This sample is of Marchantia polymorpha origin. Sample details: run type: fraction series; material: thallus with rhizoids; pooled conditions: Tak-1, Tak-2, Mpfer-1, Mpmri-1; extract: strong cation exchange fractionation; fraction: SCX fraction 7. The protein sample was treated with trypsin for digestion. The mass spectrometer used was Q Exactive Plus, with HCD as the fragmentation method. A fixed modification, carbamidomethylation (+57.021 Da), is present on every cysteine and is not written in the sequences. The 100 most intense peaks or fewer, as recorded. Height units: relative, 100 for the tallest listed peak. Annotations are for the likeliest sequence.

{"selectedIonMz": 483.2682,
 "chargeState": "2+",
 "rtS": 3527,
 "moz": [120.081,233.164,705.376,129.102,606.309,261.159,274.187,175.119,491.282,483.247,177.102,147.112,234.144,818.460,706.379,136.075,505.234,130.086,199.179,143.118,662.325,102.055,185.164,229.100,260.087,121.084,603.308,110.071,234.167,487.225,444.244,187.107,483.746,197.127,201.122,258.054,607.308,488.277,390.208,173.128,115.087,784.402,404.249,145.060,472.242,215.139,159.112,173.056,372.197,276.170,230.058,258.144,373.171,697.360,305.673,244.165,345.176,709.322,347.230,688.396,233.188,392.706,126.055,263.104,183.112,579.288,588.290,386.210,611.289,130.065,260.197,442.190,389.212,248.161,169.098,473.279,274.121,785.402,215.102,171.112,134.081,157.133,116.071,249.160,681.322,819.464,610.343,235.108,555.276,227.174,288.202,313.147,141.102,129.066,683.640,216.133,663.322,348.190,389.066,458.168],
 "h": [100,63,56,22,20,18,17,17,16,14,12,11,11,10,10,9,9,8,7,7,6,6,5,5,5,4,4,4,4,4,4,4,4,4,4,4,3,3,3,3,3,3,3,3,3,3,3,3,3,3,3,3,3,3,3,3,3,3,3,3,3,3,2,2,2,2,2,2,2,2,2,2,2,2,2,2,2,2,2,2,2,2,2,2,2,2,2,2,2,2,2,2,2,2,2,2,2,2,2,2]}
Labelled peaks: 147.112 [y1 +K], 234.144 [y2 +S], 347.230 [y3 +L], 404.249 [y4 +G], 491.282 [y5 +S], 606.309 [y6 +D], 705.376 [y7 +V], 818.460 [y8 +L], 261.159 [b2 +FL], 129.102 [y1-H2O], 130.086 [y1-NH3], 216.133 [y2-H2O], 233.164 [a2], 143.118 [internal GL-CO], 145.060 [internal SG], 171.112 [internal GL], 173.128 [internal LS-CO], 183.112 [internal LS-H2O], 187.107 [internal VD-CO], 201.122 [internal LS], 215.102 [internal VD], 258.144 [internal SGL], 260.087 [internal DSG], 345.176 [internal SGLS], 373.171 [internal DSGL], 120.081 [imm. F], 121.084 [imm. F 13C], 234.167 [a2 13C], 607.308 [y6 13C], 706.379 [y7 13C], 819.464 [y8 13C]
Hits:
1. FLVDSGLSK: high, 99%
Modifications: none
Elemental formula: C44H72N10O14
Precursor mass error: -1.1 ppm
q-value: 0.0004
Residues whose order the peaks leave open: none